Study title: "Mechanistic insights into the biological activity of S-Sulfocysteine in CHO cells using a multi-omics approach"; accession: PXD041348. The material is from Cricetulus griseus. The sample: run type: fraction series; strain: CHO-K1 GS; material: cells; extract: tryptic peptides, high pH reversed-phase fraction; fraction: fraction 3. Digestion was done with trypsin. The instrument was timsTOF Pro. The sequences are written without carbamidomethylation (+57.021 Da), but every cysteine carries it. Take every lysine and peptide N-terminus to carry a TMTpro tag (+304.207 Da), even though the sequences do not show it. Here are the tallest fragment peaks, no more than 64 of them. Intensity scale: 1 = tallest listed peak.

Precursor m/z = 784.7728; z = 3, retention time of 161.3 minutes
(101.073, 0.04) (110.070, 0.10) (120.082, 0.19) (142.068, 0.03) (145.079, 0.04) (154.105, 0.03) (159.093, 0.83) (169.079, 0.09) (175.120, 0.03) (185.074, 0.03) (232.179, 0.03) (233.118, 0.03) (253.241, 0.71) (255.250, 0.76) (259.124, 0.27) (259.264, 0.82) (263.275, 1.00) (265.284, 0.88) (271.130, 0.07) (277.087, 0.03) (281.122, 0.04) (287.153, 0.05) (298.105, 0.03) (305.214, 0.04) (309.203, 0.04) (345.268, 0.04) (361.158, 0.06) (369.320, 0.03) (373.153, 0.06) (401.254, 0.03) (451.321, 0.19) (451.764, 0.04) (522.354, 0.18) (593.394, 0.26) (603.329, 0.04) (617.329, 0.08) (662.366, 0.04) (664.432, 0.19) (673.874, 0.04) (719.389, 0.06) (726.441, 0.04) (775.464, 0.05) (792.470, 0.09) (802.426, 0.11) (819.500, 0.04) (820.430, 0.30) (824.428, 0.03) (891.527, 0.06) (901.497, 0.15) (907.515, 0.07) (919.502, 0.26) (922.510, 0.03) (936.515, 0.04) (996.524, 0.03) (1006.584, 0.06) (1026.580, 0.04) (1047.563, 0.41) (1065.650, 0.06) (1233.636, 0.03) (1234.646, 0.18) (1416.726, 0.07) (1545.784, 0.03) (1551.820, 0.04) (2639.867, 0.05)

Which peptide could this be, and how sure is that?
1. LDEGTVQWIVDQAAAK | confident

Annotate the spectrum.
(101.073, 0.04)[unknown] (110.070, 0.10)[unknown] (120.082, 0.19)[unknown] (142.068, 0.03)[unknown] (145.079, 0.04)[unknown] (154.105, 0.03)[unknown] (159.093, 0.83)[imm. W] (169.079, 0.09)[unknown] (175.120, 0.03)[unknown] (185.074, 0.03)[unknown] (232.179, 0.03)[unknown] (233.118, 0.03)[unknown] (253.241, 0.71)[unknown] (255.250, 0.76)[unknown] (259.124, 0.27)[unknown] (259.264, 0.82)[unknown] (263.275, 1.00)[unknown] (265.284, 0.88)[unknown] (271.130, 0.07)[unknown] (277.087, 0.03)[unknown] (281.122, 0.04)[unknown] (287.153, 0.05)[unknown] (298.105, 0.03)[unknown] (305.214, 0.04)[tag ion] (309.203, 0.04)[unknown] (345.268, 0.04)[unknown] (361.158, 0.06)[unknown] (369.320, 0.03)[unknown] (373.153, 0.06)[unknown] (401.254, 0.03)[unknown] (451.321, 0.19)[y1] (451.764, 0.04)[unknown] (522.354, 0.18)[y2] (593.394, 0.26)[y3] (603.329, 0.04)[unknown] (617.329, 0.08)[unknown] (662.366, 0.04)[b3] (664.432, 0.19)[y4] (673.874, 0.04)[unknown] (719.389, 0.06)[b4] (726.441, 0.04)[unknown] (775.464, 0.05)[y5-NH3] (792.470, 0.09)[unknown] (802.426, 0.11)[b5-H2O] (819.500, 0.04)[unknown] (820.430, 0.30)[b5] (824.428, 0.03)[unknown] (891.527, 0.06)[unknown] (901.497, 0.15)[b6-H2O] (907.515, 0.07)[y6] (919.502, 0.26)[b6] (922.510, 0.03)[unknown] (936.515, 0.04)[unknown] (996.524, 0.03)[unknown] (1006.584, 0.06)[y7] (1026.580, 0.04)[unknown] (1047.563, 0.41)[b7] (1065.650, 0.06)[unknown] (1233.636, 0.03)[b8] (1234.646, 0.18)[unknown] (1416.726, 0.07)[unknown] (1545.784, 0.03)[unknown] (1551.820, 0.04)[unknown] (2639.867, 0.05)[unknown]